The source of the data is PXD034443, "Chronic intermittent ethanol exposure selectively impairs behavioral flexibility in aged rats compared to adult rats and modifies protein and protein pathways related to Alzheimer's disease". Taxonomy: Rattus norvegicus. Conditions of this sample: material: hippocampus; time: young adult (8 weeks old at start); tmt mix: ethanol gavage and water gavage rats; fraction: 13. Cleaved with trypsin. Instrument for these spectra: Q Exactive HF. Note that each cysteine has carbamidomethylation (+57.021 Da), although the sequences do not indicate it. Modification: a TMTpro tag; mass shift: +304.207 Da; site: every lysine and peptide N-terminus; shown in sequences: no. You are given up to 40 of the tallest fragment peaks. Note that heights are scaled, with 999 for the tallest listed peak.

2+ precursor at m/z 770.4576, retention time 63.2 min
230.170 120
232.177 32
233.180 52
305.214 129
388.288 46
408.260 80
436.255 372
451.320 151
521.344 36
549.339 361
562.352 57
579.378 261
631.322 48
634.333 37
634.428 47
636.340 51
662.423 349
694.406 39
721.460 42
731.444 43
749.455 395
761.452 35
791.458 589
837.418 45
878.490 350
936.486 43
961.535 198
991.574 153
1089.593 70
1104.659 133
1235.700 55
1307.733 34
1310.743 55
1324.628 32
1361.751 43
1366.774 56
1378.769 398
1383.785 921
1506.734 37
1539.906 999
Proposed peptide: MLLSPDQK (99%)
Modifications: only the fixed ones | Chemical formula: C56[13C]14H120N12[15N]4O19S | Calculated mass: 1538.8987 Da | Precursor mass error: +1.2 ppm | Explained intensity: 70% | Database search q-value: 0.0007 | Precursor neutral mass: 1538.901 Da
Explained peaks:
* 451.320 = y1
* 579.378 = y2
* 694.406 = y3
* 791.458 = y4
* 878.490 = y5
* 991.574 = y6
* 1104.659 = y7
* 436.255 = b1
* 549.339 = b2
* 662.423 = b3
* 749.455 = b4
* 961.535 = b6
* 1089.593 = b7
* 562.352 = y2-NH3
* 731.444 = b4-H2O
* 408.260 = a1
* 521.344 = a2
* 634.428 = a3
* 721.460 = a4
* 761.452 = precursor-H2O^2
* 1539.906 = precursor
* 305.214 = whole tag